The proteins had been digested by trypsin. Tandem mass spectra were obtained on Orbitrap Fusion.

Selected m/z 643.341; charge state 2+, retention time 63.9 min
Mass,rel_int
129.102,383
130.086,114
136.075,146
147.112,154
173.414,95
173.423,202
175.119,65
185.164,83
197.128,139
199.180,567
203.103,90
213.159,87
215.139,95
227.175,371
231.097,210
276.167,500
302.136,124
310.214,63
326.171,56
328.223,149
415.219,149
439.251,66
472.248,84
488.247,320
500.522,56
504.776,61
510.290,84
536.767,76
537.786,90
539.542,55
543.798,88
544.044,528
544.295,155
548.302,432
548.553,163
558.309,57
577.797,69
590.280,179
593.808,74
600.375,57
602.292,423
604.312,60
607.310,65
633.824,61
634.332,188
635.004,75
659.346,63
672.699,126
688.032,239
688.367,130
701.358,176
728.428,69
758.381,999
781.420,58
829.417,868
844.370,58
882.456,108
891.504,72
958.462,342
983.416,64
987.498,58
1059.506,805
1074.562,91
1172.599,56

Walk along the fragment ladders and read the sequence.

A neutral mass of 1284.667 Da follows from the precursor at m/z 643.341 with charge 2+.

y series, read from the C-terminus, starting from water plus a proton (19.018):
y1 175.119: +156.101 = R
y2 276.167: +101.048 = T
y4 488.247: +212.080 = maybe D + P; order not shown
y5 602.292: +114.045 = N
y6 701.358: +99.066 = V
y7 758.381: +57.023 = G
y8 829.417: +71.036 = A
y9 958.462: +129.045 = E
y10 1059.506: +101.044 = T
y11 1172.599: +113.093 = L/I
Taking the last y ion from MH+ leaves 113.08 = L/I

Series: b; read from: N-terminus; start: a proton (1.007):
b2 227.175: +226.168 = tentatively L/I + L/I
b3 328.223: +101.048 = T

Combined: LLTEAGVN[212.080]TR. These steps give only the mass of each gap. I and L are not distinguished.

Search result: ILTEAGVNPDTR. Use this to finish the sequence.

PD weighs 212.080, for the gap of 212.080.
The peptide's calculated mass is 1284.667 Da.

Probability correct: 99%
Peak assignments: 175.119: y(1), 197.128: internal LT-H2O, 199.180: a(2), 203.103: internal TE-CO, 215.139: internal LT, 227.175: b(2), 231.097: internal TE, 276.167: y(2), 302.136: internal TEA, 310.214: b(3)-H2O, 328.223: b(3), 415.219: internal LTEA, 439.251: b(4)-H2O, 488.247: y(4), 510.290: b(5)-H2O, 577.797: y(11)-H2O^2, 602.292: y(5), 634.332: prec-H2O^2, 701.358: y(6), 758.381: y(7), 781.420: b(8)-NH3, 829.417: y(8), 958.462: y(9), 1059.506: y(10), 1172.599: y(11)